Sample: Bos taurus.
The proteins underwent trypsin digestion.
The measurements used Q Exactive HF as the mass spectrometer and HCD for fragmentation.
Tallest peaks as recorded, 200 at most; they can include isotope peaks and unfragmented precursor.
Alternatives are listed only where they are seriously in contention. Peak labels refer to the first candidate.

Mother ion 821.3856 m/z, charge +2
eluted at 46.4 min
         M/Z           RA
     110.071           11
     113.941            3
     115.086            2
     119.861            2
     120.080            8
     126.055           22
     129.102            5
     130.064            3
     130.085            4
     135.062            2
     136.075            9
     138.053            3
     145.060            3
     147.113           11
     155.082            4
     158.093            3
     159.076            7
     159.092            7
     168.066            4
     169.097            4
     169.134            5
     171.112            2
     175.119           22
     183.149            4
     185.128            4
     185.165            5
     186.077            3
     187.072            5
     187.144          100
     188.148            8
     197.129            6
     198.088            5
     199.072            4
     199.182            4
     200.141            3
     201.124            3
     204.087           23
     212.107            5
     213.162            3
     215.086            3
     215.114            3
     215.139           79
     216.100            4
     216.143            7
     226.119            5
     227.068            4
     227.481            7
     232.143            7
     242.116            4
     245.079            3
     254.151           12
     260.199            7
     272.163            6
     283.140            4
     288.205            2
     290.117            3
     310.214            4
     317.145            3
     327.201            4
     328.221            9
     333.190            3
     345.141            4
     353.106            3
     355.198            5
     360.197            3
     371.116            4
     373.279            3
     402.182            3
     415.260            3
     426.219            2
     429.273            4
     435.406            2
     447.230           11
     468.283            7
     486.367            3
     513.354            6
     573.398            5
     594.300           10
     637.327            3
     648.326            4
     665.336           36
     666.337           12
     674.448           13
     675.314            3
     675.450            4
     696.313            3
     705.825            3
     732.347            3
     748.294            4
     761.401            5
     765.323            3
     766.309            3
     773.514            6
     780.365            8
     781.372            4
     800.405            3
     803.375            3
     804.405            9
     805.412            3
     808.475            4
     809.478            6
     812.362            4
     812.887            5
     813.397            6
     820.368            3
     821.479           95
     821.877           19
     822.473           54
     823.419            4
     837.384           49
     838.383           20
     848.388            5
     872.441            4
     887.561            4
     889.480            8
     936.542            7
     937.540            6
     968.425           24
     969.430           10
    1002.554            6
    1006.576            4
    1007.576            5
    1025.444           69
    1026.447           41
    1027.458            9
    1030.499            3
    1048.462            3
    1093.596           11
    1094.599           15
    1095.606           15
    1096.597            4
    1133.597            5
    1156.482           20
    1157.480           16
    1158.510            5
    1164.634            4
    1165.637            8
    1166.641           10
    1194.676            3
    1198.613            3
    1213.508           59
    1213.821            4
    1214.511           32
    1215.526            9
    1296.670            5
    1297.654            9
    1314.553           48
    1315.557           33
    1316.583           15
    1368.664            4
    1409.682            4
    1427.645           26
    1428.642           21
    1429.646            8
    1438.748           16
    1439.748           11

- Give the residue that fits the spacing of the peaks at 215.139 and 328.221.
  The match is leucine or isoleucine (L/I): gap 113.082, residue mass 113.084.

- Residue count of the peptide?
  Number of residues: 16.

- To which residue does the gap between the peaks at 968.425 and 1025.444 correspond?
  Difference 57.019, in line with glycine (G) (residue mass 57.021).

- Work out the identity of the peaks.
  175.119 is y1 +R; 232.143 is y2 +G; 360.197 is y3 +Q; 447.230 is y4 +S; 594.300 is y5 +F; 665.336 is y6 +A; 780.365 is y7 +D; 837.384 is y8 +G; 968.425 is y9 +M; 1025.444 is y10 +G; 1156.482 is y11 +M; 1213.508 is y12 +G; 1314.553 is y13 +T; 1427.645 is y14 +L; 215.139 is b2 +TI; 328.221 is b3 +L; 429.273 is b4 +T; 158.093 is y1-NH3; 215.114 is y2-NH3; 197.129 is b2-H2O; 310.214 is b3-H2O; 468.283 is b5-H2O; 187.144 is a2; 812.887 is precursor-NH3²⁺; 159.076 is int TG; 187.072 is int DA; 254.151 is int LTG-H2O; 272.163 is int LTG; 290.117 is int TGM; 120.080 is imm F; 188.148 is a2 M+1; 216.143 is b2 M+1; 666.337 is y6 M+1; 781.372 is y7 M+1; 838.383 is y8 M+1; 969.430 is y9 M+1; 1026.447 is y10 M+1; 1027.458 is y10 M+2; 1157.480 is y11 M+1; 1214.511 is y12 M+1; 1315.557 is y13 M+1; 1428.642 is y14 M+1; 1429.646 is y14 M+2

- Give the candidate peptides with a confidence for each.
    TILTGMGMGDAFSQGR, probability 0.99

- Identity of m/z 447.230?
  mz=447.230; ion=y4; description=the last 4 residues (SQGR), charge 1+